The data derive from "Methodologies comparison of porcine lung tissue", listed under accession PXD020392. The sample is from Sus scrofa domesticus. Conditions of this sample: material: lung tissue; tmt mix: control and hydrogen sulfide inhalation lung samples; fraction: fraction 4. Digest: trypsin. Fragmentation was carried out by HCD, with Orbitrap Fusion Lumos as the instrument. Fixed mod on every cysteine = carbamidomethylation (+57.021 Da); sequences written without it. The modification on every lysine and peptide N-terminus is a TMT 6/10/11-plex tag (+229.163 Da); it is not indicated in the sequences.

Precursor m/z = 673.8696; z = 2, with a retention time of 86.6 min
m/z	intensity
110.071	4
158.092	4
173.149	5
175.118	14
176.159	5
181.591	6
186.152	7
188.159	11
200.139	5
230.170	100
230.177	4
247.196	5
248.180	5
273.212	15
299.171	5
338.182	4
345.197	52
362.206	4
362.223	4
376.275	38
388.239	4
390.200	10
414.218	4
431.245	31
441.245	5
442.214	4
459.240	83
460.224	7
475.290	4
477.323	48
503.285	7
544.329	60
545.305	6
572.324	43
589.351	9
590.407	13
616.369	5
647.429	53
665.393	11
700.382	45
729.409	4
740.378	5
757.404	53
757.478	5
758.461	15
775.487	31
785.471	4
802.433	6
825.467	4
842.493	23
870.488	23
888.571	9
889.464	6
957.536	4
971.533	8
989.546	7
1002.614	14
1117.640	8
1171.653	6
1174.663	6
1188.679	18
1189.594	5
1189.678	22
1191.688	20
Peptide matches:
#1 CILGESPSVR: 90%
Modified residues: only the fixed ones
Chemical formula: C54[13C]4H100N15[15N]O18S
Theoretical neutral mass: 1345.7227 Da
Explained intensity: 17%
Cleavages seen: 6 of 9
From protein: Pyruvate dehydrogenase phosphatase regulatory subunit, mitochondrial (PDPR, A0A0B8RSF3)
Protein's organism: Sus scrofa
Precursor neutral mass: 1345.725 Da
Order taken from the database: G4-E5, P7-V9
Matched peaks: 158.092 -> y1-NH3; 175.118 -> y1; 230.170 -> tag ion; 362.206 -> a1; 390.200 -> b1; 414.218 -> y8-NH3 2+; 441.245 -> y4-NH3; 475.290 -> a2; 503.285 -> b2; 545.305 -> y5; 616.369 -> b3; 802.433 -> b5; 889.464 -> b6; 957.536 -> y9